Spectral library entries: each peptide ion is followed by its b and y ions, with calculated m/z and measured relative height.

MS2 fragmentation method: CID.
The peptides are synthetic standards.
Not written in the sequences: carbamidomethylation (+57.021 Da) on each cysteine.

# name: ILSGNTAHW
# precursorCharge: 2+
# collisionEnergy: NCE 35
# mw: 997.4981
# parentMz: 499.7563
m/e	Relative intensity	Annotation
205.0972	0.020	y1
227.1754	0.300	b2
314.2074	0.040	b3
342.1561	0.020	y2
386.6723	0.030	y7++
413.1932	0.020	y3
443.2143	0.030	y8++
514.2408	0.020	y4
628.2838	0.020	y5
685.3052	0.070	y6
772.3373	1.000	y7
794.4155	0.030	b8
885.4213	0.040	y8

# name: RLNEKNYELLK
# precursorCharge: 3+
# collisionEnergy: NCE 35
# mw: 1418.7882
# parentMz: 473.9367
m/e	Relative intensity	Annotation
135.5999	0.029	b2++
147.1128	0.229	y1
260.1969	0.171	y2
270.1924	0.143	b2
321.1901	0.100	b5++
333.1971	0.029	y5++
373.2809	0.529	y3
378.2116	0.300	b6++
384.2354	0.400	b3
390.2185	0.114	y6++
454.2660	0.386	y7++
459.7432	0.157	b7++
502.3235	0.386	y4
513.2780	1.000	b4
518.7873	0.043	y8++
524.2645	0.171	b8++
575.8088	0.071	y9++
580.8066	0.557	b9++
632.3508	0.043	y10++
637.3486	0.643	b10++
641.3729	0.786	b5
665.3868	0.743	y5
755.4158	0.086	b6
779.4298	0.929	y6
907.5247	0.029	y7
918.4792	0.014	b7

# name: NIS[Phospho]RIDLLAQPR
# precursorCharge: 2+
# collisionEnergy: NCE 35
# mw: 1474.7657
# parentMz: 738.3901
m/e	Relative intensity	Annotation
272.1717	0.040	y2
400.2303	0.030	y3
471.2674	0.040	y4
541.3275	0.100	y9++
584.3515	0.050	y5
602.8079	0.020	b10++
624.8267	0.040	y10++
664.3178	0.030	b5
681.3687	1.000	y11++
697.4355	0.140	y6
779.3447	0.070	b6
812.4625	0.050	y7
892.4288	0.040	b7
925.5466	0.020	y8
1005.5129	0.020	b8
1076.5499	0.020	b9
1204.6085	0.040	b10

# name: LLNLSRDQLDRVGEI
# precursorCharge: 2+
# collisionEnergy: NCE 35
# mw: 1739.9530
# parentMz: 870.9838
m/e	Relative intensity	Annotation
341.2183	0.010	b3
573.3355	0.330	y5
584.8196	0.020	b10++
644.3362	0.020	y11++
662.8702	0.100	b11++
688.3624	0.030	y6
697.4355	0.030	b6
700.8782	0.050	y12++
740.9152	0.120	b13++
757.8997	0.040	y13++
801.4465	0.020	y7
805.4365	0.290	b14++
812.4625	0.250	b7
814.4418	1.000	y14++
929.5051	0.190	y8
940.5211	0.020	b8
1044.5320	0.040	y9
1053.6051	0.030	b9
1168.6321	0.410	b10